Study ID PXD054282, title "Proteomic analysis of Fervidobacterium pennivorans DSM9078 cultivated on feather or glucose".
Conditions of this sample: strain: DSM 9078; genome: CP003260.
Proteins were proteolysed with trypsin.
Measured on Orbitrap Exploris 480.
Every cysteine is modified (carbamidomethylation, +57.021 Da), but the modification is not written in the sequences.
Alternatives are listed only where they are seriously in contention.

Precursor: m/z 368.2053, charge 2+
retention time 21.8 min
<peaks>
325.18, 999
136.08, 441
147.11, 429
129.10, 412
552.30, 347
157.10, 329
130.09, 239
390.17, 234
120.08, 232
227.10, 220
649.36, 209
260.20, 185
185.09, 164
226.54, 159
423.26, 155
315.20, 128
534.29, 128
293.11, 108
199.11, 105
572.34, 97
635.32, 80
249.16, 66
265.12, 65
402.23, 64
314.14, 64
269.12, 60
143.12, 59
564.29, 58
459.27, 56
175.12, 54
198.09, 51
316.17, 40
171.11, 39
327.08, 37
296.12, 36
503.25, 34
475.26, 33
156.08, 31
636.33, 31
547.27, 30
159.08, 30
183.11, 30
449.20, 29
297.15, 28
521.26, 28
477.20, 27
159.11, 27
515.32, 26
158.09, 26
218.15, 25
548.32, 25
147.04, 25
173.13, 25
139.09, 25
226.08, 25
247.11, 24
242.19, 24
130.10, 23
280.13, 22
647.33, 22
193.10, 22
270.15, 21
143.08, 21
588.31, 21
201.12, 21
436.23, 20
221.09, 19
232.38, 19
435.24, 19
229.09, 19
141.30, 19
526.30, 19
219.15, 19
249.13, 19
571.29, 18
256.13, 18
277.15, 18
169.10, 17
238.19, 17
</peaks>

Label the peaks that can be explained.
147.11,y1 +K
218.15,y2 +A
315.20,y3 +P
402.23,y4 +S
515.32,y5 +I
572.34,y6 +G
221.09,b2 +YG
129.10,y1-H2O
130.09,y1-NH3
201.12,y2-NH3
249.16,y5-H2O^2
571.29,b6-H2O
193.10,a2
256.13,internal SPA
136.08,imm. Y

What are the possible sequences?
YGISPAK - very strong

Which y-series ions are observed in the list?
y1, y2, y3, y4, y5 and y6.

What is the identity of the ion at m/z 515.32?
Ion: y5. m/z: 515.32. Corresponds to the last 5 residues (ISPAK), charge 1+.